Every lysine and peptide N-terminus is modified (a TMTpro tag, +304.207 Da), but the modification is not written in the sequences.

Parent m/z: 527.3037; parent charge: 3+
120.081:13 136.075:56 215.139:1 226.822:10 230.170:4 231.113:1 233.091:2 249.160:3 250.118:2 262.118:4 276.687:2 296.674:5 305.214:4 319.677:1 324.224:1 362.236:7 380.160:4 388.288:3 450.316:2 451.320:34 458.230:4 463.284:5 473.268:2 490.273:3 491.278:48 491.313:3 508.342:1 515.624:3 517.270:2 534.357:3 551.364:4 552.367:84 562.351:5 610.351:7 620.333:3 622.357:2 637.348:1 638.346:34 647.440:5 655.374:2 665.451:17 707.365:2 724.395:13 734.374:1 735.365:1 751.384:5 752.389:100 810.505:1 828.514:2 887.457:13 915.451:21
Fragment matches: y1 451.320, y2 552.367, y2^2+ 276.687, y3 665.451, y4 828.514, b1 362.236, b2 491.278, b3 638.346, b4 752.389, b5 915.451, y2-H2O 534.357, y3-H2O 647.440, y3-H2O^2+ 324.224, y4-H2O 810.505, b2-H2O 473.268, b3-H2O 620.333, b4-H2O 734.374, b4-NH3 735.365, a2 463.284, a3 610.351, a4 724.395, a5 887.457, internal LT 215.139, internal FN 262.118, imm. F 120.081, imm. Y 136.075, intact tag 305.214
Best hit: GEFNYLTK (prob. 0.99)
PTMs: only the fixed ones; Chemical formula: C61[13C]14H116N12[15N]4O20; Mass error: -0.6 ppm; Intensity explained: 87%; Bonds covered: 7 of 7; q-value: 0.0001; Taxon: Bdellovibrio bacteriovorus; Observed mass: 1578.889 Da

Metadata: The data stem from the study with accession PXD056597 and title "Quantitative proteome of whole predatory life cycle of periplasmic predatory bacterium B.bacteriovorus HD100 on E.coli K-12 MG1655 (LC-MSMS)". The sample material stems from Bdellovibrio bacteriovorus HD100. Experimental condition: strain: HD100 and K-12 MG1655; material: cell pellet; genotype: wild type; medium: Ca/HEPES buffer. Protein digestion was performed with trypsin. The peptides were measured on Orbitrap Fusion Lumos.